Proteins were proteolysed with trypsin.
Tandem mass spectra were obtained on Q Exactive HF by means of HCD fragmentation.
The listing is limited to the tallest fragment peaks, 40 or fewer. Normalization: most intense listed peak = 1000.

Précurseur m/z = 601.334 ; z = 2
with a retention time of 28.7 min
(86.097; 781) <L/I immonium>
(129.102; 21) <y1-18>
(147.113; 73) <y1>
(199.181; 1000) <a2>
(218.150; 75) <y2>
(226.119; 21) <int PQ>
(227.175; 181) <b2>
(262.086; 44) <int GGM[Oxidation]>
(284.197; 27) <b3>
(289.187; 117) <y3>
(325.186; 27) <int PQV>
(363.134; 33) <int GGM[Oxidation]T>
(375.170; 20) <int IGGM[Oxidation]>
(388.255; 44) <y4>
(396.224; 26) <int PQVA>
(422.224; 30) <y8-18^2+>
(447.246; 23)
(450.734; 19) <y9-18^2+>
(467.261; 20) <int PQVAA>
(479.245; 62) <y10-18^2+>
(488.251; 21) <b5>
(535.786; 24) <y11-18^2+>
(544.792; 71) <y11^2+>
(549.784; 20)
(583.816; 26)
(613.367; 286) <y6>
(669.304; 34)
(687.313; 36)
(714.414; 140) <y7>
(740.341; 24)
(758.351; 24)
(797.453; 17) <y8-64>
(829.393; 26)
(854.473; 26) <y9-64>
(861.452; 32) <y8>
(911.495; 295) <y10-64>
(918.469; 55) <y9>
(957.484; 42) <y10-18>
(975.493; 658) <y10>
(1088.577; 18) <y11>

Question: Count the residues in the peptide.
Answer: Residues: 12.

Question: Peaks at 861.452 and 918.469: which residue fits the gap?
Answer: Between the peaks lies a gap of 57.017, matching glycine (G), for which the residue mass is 57.021.

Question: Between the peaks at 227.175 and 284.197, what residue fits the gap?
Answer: Here the gap is 57.022, a match for glycine (G) with its residue mass of 57.021.

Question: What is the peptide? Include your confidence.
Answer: LIGGM[Oxidation]TPQVAAK
Match probability: 99%

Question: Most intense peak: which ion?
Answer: m/z 199.181 is assigned as a2, that is, the first 2 residues (LI), charge 1+, minus CO.

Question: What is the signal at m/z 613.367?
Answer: The peak at m/z 613.367 is y6: the last 6 residues (PQVAAK), charge 1+.

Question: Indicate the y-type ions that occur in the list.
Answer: y1, y2, y3, y4, y6, y7, y8, y9, y10 and y11.